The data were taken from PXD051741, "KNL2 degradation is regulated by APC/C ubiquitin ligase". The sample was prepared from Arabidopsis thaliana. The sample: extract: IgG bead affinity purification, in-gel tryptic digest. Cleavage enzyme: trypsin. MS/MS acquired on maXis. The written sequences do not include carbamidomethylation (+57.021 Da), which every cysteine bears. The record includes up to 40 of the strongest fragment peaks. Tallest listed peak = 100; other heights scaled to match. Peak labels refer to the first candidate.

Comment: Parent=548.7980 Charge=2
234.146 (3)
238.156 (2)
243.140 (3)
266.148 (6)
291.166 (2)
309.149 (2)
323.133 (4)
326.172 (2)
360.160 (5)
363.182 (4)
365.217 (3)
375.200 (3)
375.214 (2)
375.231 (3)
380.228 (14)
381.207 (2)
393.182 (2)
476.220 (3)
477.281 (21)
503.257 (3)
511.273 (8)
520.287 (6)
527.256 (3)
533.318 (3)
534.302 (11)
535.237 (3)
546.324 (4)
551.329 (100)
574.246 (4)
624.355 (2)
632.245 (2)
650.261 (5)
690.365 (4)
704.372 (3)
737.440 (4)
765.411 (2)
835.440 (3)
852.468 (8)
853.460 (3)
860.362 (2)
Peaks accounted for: 511.273 y4, 624.355 y5, 737.440 y6, 852.468 y7, 360.160 b3, 835.440 y7-17
Peptide: LMDLLHAQR
Posterior probability: 0.70